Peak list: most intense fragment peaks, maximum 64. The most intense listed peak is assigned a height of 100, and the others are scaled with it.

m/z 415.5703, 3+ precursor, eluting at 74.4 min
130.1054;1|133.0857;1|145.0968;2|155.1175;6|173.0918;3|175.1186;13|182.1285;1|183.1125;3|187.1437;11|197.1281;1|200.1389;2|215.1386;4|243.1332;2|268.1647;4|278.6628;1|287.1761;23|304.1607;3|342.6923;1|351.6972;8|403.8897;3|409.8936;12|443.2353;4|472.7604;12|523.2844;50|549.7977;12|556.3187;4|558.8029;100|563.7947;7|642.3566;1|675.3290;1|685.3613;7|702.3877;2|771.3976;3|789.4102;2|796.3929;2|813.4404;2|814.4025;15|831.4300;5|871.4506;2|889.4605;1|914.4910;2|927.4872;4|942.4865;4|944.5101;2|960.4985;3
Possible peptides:
#1 KATIEELRER	99%
Theoretical neutral mass: 1243.6884 Da
Error: +0.5 ppm
Bond coverage: 8 of 9
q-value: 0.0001
Species: Mus musculus
Observed mass: 1243.689 Da
Order taken from the database: L7-R8
Explained peaks: 558.8029: y9++, 523.2844: y8++, 287.1761: y4++, 814.4025: y6-NH3, 175.1186: y1, 549.7977: y9-H2O++, 472.7604: y7++, 409.8936: prec-NH3+++, 187.1437: internal TI-CO, 351.6972: y5++, 685.3613: y5-NH3, 831.4300: y6, 556.3187: y4-NH3, 443.2353: y3-NH3, 927.4872: y7-NH3, 215.1386: internal TI, 304.1607: y2, 183.1125: b2-NH3, 173.0918: internal AT, 145.0968: internal AT-CO, 702.3877: y5, 944.5101: y7, 243.1332: internal IE, 200.1389: b2, 197.1281: internal TI-H2O, 182.1285: b2-H2O, 342.6923: y5-H2O++, 278.6628: y4-NH3++

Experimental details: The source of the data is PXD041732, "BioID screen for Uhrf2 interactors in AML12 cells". Taxon: Mus musculus. Conditions of this sample: strain: AML12; material: hepatocyte cell line cells; genotype: doxycycline-inducible Uhrf2-BioID; treatment: doxycycline + MG-132; dose: doxycycline 10 ug/ml, MG-132 5 uM; medium: DMEM, 10% FBS, 1% penicillin/streptomycin, 50 uM biotin; extract: streptavidin pull-down of biotinylated proteins. The sample was digested using trypsin. The peptides were measured on Q Exactive HF.